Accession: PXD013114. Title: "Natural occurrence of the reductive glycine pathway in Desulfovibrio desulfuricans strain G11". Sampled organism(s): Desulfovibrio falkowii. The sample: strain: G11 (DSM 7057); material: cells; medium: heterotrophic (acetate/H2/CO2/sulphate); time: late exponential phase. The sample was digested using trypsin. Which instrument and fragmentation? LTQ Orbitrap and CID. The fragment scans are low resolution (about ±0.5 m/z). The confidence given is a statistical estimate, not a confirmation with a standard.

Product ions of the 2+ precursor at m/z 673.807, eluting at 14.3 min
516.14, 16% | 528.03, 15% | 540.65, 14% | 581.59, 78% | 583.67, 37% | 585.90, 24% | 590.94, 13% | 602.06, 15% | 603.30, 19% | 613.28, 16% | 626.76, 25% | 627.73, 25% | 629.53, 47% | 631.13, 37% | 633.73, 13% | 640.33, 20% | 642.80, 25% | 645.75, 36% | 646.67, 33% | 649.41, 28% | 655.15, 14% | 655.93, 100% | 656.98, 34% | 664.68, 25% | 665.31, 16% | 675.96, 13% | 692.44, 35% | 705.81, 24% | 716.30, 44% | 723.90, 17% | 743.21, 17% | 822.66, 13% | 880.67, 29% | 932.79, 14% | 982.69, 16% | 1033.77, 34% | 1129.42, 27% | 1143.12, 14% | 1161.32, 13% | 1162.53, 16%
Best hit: ALESDDPNSAEAK
Chance of being right: 0.90
Formula: C54H87N15O25
Theoretical neutral mass: 1345.5998 Da
Share of listed intensity explained: 25%
Source protein: Elongation factor Tu (tuf, A0ABQ0E6E8)
Neutral mass: 1345.599 Da
Ion assignments: b5 (516.14) | y11²⁺ (581.59) | b6-H2O (613.28) | b6 (631.13) | p-H2O²⁺ (664.68) | y7 (716.30) | b11 (1129.42) | y11 (1162.53)